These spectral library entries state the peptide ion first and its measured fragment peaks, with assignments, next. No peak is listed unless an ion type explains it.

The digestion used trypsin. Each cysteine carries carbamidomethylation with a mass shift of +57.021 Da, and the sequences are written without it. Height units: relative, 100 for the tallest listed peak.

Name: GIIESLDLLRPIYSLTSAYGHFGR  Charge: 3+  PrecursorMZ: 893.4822
211.144	2	internal PI
215.139	5	internal LT
232.141	3	y2
243.134	11	internal IE
284.197	13	b3
312.155	2	internal IES-H2O
330.165	4	internal IES
374.208	2	internal PIY
379.208	5	y3
385.245	3	a4
413.240	6	b4
472.278	3	a5
482.261	3	b5-H2O
500.270	3	b5
516.269	6	y4
573.290	23	y5
595.349	2	b6-H2O
728.387	3	b7
736.352	36	y6
776.937	1	b14-H2O^2+
807.388	20	y7
836.774	3	y22^3+
837.116	7	y22^3+ M+1
841.464	4	b8
954.555	3	b9
995.472	50	y9
1108.554	8	y10
1110.655	28	b10
1195.583	11	y11
1320.789	4	b12
1358.645	6	y12
1483.845	3	b13
1552.871	4	b14-H2O
1568.781	16	y14
1570.879	2	b14
1571.887	2	b14 M+1
1683.968	5	b15
1724.894	21	y15
1837.971	20	y16
1951.057	27	y17
2066.084	54	y18
2179.165	36	y19
2248.177	5	y20-H2O
2266.198	100	y20
2377.229	11	y21-H2O
2395.241	86	y21
2508.333	41	y22
2678.442	20	p
Confidence: 99%